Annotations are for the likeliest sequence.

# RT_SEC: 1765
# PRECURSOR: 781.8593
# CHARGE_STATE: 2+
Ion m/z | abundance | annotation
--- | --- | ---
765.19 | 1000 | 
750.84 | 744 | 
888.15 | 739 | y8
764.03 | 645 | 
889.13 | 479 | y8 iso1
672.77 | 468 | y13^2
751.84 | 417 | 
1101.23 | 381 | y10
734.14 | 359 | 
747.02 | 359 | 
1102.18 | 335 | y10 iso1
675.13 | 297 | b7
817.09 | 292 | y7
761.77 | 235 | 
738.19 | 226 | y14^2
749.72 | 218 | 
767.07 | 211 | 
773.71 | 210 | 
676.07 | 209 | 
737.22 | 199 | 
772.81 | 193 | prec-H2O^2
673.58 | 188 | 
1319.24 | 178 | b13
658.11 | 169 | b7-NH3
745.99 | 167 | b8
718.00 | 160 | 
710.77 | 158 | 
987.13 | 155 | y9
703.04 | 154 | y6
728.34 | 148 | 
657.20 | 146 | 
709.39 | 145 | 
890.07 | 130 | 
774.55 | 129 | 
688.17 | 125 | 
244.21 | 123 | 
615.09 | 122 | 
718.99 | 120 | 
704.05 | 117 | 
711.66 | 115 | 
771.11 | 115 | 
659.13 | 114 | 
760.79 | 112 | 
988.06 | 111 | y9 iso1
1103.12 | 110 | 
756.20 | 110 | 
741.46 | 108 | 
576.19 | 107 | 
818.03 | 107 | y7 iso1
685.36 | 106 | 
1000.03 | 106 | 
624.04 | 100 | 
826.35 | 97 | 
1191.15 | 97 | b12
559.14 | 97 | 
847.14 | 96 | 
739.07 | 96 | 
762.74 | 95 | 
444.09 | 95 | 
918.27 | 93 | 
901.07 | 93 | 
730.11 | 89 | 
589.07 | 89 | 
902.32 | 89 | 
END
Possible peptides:
#1 SMSGVNVANDTDQPK	0.99
Modifications: none
Formula: C62H103N19O26S
Share of listed intensity explained: 34%
Bond coverage: 9 of 14
Neutral mass: 1561.704 Da

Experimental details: Proteins were proteolysed with trypsin. MS/MS fragmentation: CID. Fragments were measured at unit resolution, so match them within 0.5 m/z.